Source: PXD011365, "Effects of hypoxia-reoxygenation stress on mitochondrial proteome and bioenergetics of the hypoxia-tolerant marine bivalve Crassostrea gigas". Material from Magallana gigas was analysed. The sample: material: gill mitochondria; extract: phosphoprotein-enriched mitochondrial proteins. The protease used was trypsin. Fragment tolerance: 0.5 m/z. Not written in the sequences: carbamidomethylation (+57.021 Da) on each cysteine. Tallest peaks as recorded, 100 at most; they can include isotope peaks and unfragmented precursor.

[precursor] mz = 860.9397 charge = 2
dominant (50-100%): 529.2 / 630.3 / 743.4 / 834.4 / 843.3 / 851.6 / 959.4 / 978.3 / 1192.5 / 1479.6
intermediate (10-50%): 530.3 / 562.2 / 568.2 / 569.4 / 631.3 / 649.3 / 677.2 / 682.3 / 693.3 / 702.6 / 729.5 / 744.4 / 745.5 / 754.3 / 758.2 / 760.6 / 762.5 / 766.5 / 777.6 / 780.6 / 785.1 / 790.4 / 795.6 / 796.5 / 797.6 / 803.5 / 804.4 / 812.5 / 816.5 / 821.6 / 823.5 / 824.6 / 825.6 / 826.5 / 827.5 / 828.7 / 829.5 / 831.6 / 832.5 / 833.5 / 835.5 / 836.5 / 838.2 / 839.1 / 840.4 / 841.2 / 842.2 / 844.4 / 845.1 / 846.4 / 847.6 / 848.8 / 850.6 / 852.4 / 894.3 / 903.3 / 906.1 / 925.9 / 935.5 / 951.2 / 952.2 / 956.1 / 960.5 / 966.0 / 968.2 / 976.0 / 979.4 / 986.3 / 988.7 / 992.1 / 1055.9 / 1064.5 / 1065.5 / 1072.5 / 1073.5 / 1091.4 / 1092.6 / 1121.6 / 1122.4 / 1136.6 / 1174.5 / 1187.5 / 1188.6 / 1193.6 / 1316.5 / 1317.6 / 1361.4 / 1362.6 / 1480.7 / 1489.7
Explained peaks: 529.2 [y5], 630.3 [y6 +T], 743.4 [y7 +L], 959.4 [y9 +TD], 1072.5 [y10 +I], 1187.5 [y11 +D], 1316.5 [y12 +E], 1479.6 [y13 +Y], 804.4 [y14++ +K], 649.3 [b5], 762.5 [b6 +I], 978.3 [b8 +TD], 1091.4 [b9 +L], 1192.5 [b10 +T], 1489.7 [b13 +PAE], 840.4 [y8-H2O], 1174.5 [b10-H2O], 851.6 [precursor-H2O++], 530.3 [y5 M+1], 960.5 [y9 M+1], 979.4 [b8 M+1], 1092.6 [b9 M+1], 1188.6 [y11 M+1], 1193.6 [b10 M+1], 1317.6 [y12 M+1], 1480.7 [y13 M+1]
Interpretation: IKYEDITDLTPAEGR - 0.99
PTMs: none | Mass error: -1.8 ppm | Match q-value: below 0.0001 | Precursor neutral mass: 1719.865 Da | Residues the ladder does not order: T7-D8, P11-E13, G14-R15